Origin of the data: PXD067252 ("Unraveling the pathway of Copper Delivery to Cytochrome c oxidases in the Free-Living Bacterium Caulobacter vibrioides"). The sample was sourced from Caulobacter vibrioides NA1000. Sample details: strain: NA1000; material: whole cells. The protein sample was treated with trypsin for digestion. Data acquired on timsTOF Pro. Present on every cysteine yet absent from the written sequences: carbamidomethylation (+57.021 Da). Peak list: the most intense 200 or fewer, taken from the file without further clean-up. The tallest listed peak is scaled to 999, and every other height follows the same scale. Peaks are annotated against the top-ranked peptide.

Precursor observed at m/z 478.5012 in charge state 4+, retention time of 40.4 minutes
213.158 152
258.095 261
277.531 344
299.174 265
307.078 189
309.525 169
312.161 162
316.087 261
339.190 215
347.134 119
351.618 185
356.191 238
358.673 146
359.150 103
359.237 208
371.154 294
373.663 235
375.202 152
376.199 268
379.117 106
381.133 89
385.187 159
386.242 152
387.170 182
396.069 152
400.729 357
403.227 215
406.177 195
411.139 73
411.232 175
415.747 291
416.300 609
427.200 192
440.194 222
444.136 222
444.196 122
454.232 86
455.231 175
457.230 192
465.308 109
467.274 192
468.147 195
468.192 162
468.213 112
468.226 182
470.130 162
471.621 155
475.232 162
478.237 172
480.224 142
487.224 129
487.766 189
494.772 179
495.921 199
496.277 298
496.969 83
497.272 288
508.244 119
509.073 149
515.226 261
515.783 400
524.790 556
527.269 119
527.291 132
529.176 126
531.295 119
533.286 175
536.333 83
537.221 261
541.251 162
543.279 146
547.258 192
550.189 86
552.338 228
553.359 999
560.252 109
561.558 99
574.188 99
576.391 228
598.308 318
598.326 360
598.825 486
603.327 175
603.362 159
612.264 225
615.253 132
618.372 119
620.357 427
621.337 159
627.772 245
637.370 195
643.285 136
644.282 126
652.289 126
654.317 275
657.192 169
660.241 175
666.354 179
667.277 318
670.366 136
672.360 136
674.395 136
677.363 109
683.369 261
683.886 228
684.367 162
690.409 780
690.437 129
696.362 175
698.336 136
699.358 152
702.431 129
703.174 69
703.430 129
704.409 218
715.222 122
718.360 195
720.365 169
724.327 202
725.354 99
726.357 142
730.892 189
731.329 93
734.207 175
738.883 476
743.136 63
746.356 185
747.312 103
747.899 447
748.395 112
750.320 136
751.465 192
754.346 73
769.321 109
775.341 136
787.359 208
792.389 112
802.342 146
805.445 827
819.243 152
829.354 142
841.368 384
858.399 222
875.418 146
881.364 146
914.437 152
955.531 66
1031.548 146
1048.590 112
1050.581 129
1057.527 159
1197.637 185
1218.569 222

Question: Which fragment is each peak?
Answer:
ion	m/z
y3 +LKR	416.300
y4 +H	553.359
y6 +DH	805.445
y6²⁺	403.227
y8²⁺ +SV	496.277
y9²⁺ +G	524.790
y10²⁺ +F	598.326
y12²⁺ +GL	683.369
y13²⁺ +E	747.899
y4-NH3	536.333
y8-NH3²⁺	487.766
y9-NH3	1031.548
y9-H2O²⁺	515.783
y13-H2O²⁺	738.883
int(GLFG)	375.202
y10²⁺+i	598.825
y13²⁺+i	748.395

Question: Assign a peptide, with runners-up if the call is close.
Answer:
1. ATMIEGLFGSVDHHLKR (confidence 0.99)

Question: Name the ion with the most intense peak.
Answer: m/z 553.359 is y4: the last 4 residues (HLKR), charge 1+.